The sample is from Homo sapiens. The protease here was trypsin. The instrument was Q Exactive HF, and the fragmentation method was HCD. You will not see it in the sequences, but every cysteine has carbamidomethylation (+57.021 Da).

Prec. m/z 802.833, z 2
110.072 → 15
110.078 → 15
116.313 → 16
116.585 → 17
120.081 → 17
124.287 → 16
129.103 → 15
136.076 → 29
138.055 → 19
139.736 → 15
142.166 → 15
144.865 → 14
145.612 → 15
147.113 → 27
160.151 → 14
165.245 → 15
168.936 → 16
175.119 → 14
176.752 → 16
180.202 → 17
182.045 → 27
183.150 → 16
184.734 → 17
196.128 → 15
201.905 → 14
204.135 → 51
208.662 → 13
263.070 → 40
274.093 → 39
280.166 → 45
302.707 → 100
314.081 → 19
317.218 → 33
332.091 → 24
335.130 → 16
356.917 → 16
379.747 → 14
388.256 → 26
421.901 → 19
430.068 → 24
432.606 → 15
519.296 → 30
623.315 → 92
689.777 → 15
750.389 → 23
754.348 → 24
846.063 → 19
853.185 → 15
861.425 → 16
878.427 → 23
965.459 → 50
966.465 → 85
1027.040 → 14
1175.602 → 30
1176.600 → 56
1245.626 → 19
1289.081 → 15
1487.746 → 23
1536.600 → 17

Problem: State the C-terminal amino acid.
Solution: Lysine (K).

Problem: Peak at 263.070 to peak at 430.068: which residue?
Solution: The spacing of 166.998 matches serine (S) with phosphorylation, whose residue mass is 166.998.

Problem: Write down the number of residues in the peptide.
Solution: 14 residues.

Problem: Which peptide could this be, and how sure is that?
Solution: {"DM(+15.99)S(+79.97)PLSETEMALGK": 0.99}

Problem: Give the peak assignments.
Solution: 147.113: y1, 204.135: y2, 317.218: y3, 388.256: y4, 519.296: y5, 878.427: y8, 965.459: y9, 1175.602: y11, 263.070: b2, 430.068: b3, 129.103: y1-H2O, 332.091: b3-H3PO4